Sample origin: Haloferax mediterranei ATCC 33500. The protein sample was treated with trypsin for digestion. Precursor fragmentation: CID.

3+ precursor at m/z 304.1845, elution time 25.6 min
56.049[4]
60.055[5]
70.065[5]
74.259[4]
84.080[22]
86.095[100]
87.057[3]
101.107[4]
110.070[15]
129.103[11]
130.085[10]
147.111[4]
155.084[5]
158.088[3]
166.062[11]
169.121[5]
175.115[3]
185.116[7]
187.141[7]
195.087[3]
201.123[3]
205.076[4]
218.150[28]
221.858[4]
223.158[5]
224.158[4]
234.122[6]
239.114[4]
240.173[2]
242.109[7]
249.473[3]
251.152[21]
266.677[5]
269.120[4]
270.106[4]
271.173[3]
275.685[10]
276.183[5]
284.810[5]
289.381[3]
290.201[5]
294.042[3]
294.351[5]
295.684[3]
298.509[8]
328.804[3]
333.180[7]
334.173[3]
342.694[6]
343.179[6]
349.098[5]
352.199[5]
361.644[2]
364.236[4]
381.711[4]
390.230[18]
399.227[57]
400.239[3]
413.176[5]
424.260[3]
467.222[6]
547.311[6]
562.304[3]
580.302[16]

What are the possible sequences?
1. LLHTIDAK [99%]

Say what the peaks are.
86.10 is imm. L/I; 399.23 is y7++; 218.15 is y2; 84.08 is imm. K-NH3; 251.15 is internal LH; 390.23 is y7-H2O++; 110.07 is imm. H; 129.10 is y1-H2O; 130.09 is y1-NH3; 298.51 is p-NH3+++; 333.18 is y3; 547.31 is y5; 342.69 is y6++; 223.16 is internal LH-CO; 352.20 is internal LHT; 147.11 is y1; 364.24 is b3; 239.11 is internal HT; 101.11 is imm. K; 158.09 is y3-H2O++; 334.17 is y6-NH3++; 201.12 is y2-NH3

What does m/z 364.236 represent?
mz=364.236; ion=b3; description=the first 3 residues (LLH), charge 1+

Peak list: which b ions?
b3.